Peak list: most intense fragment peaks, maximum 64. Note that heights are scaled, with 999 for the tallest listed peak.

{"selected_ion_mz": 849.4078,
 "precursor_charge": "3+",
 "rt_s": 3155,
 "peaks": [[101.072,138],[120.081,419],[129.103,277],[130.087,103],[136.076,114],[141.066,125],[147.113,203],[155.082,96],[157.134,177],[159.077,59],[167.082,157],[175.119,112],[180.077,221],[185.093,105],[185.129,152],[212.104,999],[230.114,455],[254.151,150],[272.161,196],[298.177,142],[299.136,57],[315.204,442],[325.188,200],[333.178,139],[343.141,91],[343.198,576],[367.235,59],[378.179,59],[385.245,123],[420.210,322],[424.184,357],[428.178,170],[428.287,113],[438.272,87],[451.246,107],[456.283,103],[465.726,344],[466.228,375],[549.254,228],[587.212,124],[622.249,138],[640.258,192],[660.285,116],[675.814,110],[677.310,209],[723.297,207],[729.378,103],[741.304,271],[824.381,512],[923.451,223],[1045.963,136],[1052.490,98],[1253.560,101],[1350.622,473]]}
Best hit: ASAILPGGPDSETPSNEVFQESGEK
P(correct): 99%
Formula: C108H168N28O43
Monoisotopic mass: 2545.1820 Da
Mass error: +7.7 ppm
Explained intensity: 77%
Bond coverage: 14 of 24
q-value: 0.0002
Protein: Niban apoptosis regulator 1 (NIBAN1, A0A9L0THA7)
Residues: 601-625
Taxon: Equus caballus
Order taken from the database: A1-S2, P6-T13, S15-N16, G23-E24
Peak annotations:
mz,ion
101.072,immonium Q
120.081,immonium F
129.103,y1-H2O
130.087,y1-NH3
141.066,b2-H2O
147.113,y1
155.082,int(PG)
157.134,int(AI-CO)
159.077,b2
167.082,int(PS-H2O)
185.093,int(PS)
185.129,int(AI)
212.104,b3-H2O
230.114,b3
254.151,int(SAI-H2O)
272.161,int(SAI)
299.136,int(PSN)
315.204,a4
325.188,b4-H2O
333.178,y3
343.198,b4
385.245,int(SAIL)
420.210,y4
424.184,int(PGGPD)
428.178,int(PSNE)
428.287,a5
438.272,b5-H2O
456.283,b5
549.254,y5
660.285,y6-NH3
675.814,y12^2
677.310,y6
824.381,y7
923.451,y8
1045.963,y20^2
1052.490,y9
1253.560,y11
1350.622,y12

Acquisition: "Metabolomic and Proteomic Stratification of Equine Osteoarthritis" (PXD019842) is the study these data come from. Organism of origin: Equus caballus. Recorded for this sample: material: synovial fluid; extract: ProteoMiner depleted. Protease for the digest: trypsin. Mass spectrometer used: Q Exactive.